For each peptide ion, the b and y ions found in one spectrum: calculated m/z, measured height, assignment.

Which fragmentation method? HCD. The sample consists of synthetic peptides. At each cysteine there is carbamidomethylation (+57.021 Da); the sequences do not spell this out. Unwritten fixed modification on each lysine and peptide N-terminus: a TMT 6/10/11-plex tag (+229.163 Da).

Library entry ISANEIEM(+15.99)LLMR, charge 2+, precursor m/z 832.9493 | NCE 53
175.119[1000] y1
306.159[160] y2
343.254[640] b1
419.243[90] y3
430.286[500] b2
501.323[300] b3
532.328[90] y4
615.366[540] b4
744.409[610] b5
857.493[120] b6
986.536[70] b7

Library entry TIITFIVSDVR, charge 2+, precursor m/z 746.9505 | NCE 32
175.119[90] y1
274.187[1000] y2
331.218[120] b1
444.302[120] b2
476.246[10] y4
557.386[120] b3
575.315[20] y5
658.434[80] b4
688.399[20] y6
805.502[120] b5
835.467[30] y7
918.586[130] b6
936.515[80] y8
1017.655[80] b7
1049.599[80] y9
1104.687[30] b8
1162.683[70] y10
1219.714[380] b9
1318.782[20] b10

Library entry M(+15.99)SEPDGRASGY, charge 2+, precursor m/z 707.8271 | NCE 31
182.081[40] y1
239.103[40] y2
326.135[20] y3
377.206[60] b1
397.172[20] y4
464.238[20] b2
509.745[50] b7(2+)
545.263[20] b8(2+)
588.779[20] b9(2+)
593.280[180] b3
610.294[1000] y6
617.290[30] b10(2+)
725.321[10] y7
805.360[350] b5
822.374[290] y8
862.381[20] b6
951.417[100] y9
1038.449[150] y10

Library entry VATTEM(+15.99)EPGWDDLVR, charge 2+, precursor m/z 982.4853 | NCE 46
175.119[1000] y1
274.187[130] y2
329.239[860] b1
387.271[830] y3
400.276[560] b2
501.323[340] b3
502.298[560] y4
602.371[240] b4
617.325[60] y5
731.414[410] b5
803.405[50] y6
860.426[30] y7
878.449[10] b6
957.479[250] y8
1086.521[10] y9

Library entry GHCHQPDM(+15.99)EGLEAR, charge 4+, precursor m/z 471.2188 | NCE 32
175.119[160] y1
212.629[60] b2(2+)
244.645[40] y4(2+)
246.156[510] y2
283.804[30] b5(3+)
287.192[20] b1
292.644[20] b3(2+)
354.498[720] b7(3+)
361.174[220] b4(2+)
375.199[740] y3
403.509[270] b8(3+)
411.195[160] y7(2+)
424.251[150] b2
425.203[1000] b5(2+)
446.524[70] b9(3+)
465.531[40] b10(3+)
473.729[40] b6(2+)
488.283[430] y4
517.235[20] y9(2+)
531.243[830] b7(2+)
545.304[710] y5
584.281[120] b3
604.761[290] b8(2+)
669.282[40] b9(2+)
674.347[260] y6
697.793[190] b10(2+)
721.340[170] b4
821.382[60] y7
849.399[230] b5
1061.478[10] b7

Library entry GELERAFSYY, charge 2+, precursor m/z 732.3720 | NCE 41
182.081[232] y1
287.192[188] b1
345.145[232] y2
407.735[406] b5(2+)
416.234[942] b2
443.253[101] b6(2+)
516.787[87] b7(2+)
529.318[1000] b3
560.303[145] b8(2+)
641.835[87] b9(2+)
658.361[928] b4
806.383[304] y6
935.426[101] y7
1048.510[275] y8
1119.600[43] b8
1177.552[58] y9

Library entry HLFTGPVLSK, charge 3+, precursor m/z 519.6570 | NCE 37
240.660[40] b2(2+)
314.194[50] b3(2+)
364.718[20] b4(2+)
367.229[370] b1
376.276[260] y1
386.760[30] y5(2+)
393.229[190] b5(2+)
441.755[170] b6(2+)
463.308[1000] y2
480.313[380] b2
491.290[20] b7(2+)
576.392[810] y3
627.382[220] b3
675.460[190] y4
728.429[140] b4
772.513[80] y5
785.451[410] b5
829.534[50] y6
882.503[10] b6
930.582[20] y7
981.572[50] b7

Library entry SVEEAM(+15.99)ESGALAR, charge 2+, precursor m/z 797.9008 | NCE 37
175.119[1000] y1
246.156[120] y2
317.202[610] b1
359.240[60] y3
416.271[370] b2
430.277[70] y4
487.299[200] y5
545.313[510] b3
574.331[560] y6
674.356[570] b4
703.373[210] y7
745.393[570] b5
892.428[80] b6
921.446[40] y9
1021.471[40] b7
1165.524[50] b9
1179.531[40] y11
1236.562[70] b10
1278.599[30] y12
1420.683[40] b12

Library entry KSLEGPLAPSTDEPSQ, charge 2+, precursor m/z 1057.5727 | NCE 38
147.076[310] y1
234.108[530] y2
331.161[1000] y3
460.204[40] y4
587.428[350] b1
627.895[780] b8(2+)
674.460[160] b2
676.421[20] b9(2+)
719.937[40] b10(2+)
770.461[10] b11(2+)
787.544[160] b3
827.974[130] b12(2+)
860.363[80] y8
892.496[50] b13(2+)
916.587[390] b4
931.400[10] y9
973.608[280] b5
1070.661[70] b6
1183.745[400] b7
1254.782[430] b8
1438.867[10] b10
1654.942[30] b12

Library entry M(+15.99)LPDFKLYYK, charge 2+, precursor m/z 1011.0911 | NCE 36
376.276[600] y1
377.206[730] b1
490.290[330] b2
539.339[460] y2
586.876[70] y5(2+)
603.852[50] b6(2+)
660.410[1000] y6(2+)
702.402[600] y3
741.925[60] b8(2+)
766.450[790] y8(2+)
815.486[440] y4
822.992[320] y9(2+)
1172.744[180] y5
1206.696[50] b6
1319.813[740] y6
1434.840[70] y7
1482.843[30] b8
1531.892[870] y8
1644.977[190] y9

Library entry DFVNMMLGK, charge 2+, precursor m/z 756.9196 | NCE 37
345.197[1000] b1
376.276[330] y1
433.297[820] y2
492.266[820] b2
546.381[550] y3
591.334[510] b3
677.422[470] y4
705.377[770] b4
808.462[410] y5
836.417[650] b5
922.505[500] y6
967.458[530] b6
1021.574[190] y7
1080.542[260] b7
1137.563[80] b8
1168.642[200] y8